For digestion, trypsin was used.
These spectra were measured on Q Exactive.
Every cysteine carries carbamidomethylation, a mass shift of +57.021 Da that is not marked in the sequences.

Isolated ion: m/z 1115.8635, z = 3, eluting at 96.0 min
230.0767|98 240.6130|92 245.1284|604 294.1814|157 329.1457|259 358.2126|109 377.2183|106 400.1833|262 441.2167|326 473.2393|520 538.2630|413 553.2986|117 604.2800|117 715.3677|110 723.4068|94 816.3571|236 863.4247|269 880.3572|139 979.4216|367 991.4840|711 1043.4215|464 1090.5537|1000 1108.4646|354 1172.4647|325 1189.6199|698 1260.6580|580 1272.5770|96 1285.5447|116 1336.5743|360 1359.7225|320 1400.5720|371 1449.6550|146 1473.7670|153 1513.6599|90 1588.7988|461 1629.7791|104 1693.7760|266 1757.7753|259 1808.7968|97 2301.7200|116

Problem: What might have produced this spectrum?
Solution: ASLEHPEVQVVAVNDPFIDLEYM[+15.9949]EYM[+15.9949]FK 99%

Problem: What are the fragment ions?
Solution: {"y2": 294.1814, "y3": 441.2167, "y4": 604.2800, "y6": 880.3572, "y7": 1043.4215, "y8": 1172.4647, "y9": 1285.5447, "y10": 1400.5720, "y11": 1513.6599, "y13": 1757.7753, "b5": 538.2630, "b8": 863.4247, "b9": 991.4840, "b10": 1090.5537, "b11": 1189.6199, "b12": 1260.6580, "b13": 1359.7225, "b14": 1473.7670, "b15": 1588.7988, "y3-CH4SO": 377.2183, "y6-CH4SO": 816.3571, "y7-CH4SO": 979.4216, "y8-CH4SO": 1108.4646, "y10-CH4SO": 1336.5743, "y11-CH4SO": 1449.6550, "y13-CH4SO": 1693.7760, "y14-CH4SO": 1808.7968, "int. ND": 230.0767, "int. PF": 245.1284, "int. VND": 329.1457, "int. PFI": 358.2126, "int. AVND": 400.1833, "int. DPFI": 473.2393, "int. PEVQV": 553.2986, "int. PFIDLE": 715.3677}

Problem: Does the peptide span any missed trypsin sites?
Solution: No missed cleavages.

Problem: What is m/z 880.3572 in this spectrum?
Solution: It is y6 at m/z 880.3572: the last 6 residues (MEYMFK), charge 1+.

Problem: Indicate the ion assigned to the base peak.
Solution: The peak at m/z 1090.5537 is assigned to b10, which represents the first 10 residues (ASLEHPEVQV), charge 1+.

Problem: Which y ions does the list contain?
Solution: y2, y3, y4, y6, y7, y8, y9, y10, y11 and y13.